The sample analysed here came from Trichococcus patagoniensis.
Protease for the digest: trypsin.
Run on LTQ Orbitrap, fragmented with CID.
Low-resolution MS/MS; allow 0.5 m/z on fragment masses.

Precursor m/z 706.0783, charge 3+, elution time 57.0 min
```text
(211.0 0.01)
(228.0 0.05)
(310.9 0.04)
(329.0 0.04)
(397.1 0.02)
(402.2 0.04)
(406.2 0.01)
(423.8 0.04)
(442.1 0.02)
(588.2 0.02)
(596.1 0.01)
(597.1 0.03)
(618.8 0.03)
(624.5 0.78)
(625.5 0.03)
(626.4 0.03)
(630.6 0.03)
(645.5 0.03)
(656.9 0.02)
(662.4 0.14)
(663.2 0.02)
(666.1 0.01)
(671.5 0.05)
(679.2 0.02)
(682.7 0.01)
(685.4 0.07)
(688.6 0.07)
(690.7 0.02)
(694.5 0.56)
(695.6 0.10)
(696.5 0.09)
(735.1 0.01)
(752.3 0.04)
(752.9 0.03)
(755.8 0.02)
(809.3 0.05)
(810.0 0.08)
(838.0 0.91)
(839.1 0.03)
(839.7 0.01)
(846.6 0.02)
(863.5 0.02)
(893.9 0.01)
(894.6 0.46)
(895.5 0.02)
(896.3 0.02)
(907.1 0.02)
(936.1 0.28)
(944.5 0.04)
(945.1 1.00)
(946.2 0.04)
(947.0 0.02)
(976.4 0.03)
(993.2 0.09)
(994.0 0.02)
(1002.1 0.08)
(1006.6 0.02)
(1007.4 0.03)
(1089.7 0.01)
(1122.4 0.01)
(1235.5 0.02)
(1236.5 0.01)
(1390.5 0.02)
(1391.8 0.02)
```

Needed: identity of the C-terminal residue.
Lysine, written K.

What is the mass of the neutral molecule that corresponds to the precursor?
A neutral mass of 2115.213 Da follows from (m/z − 1.00728) × 3.

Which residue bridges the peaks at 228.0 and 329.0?
Difference 101.0, in line with threonine (T) (residue mass 101.0).

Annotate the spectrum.
402.2 y3 +VRK
976.4 y8
645.5 y11^2+ +LSI
752.3 y13^2+ +LT
838.0 y15^2+ +GN
894.6 y16^2+ +L
945.1 y17^2+ +T
630.6 y17^3+
1002.1 y18^2+ +N
228.0 b2 +LN
329.0 b3 +T
936.1 y17-18^2+
624.5 y17-18^3+
993.2 y18-18^2+
662.4 y18-18^3+
755.8 b14-18^2+

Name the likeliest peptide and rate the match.
LNTLGNLTLSILQFADVRK (prob. 0.99)

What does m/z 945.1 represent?
Ion y17^2+ is the peak at m/z 945.1: the last 17 residues (TLGNLTLSILQFADVRK), charge 2+.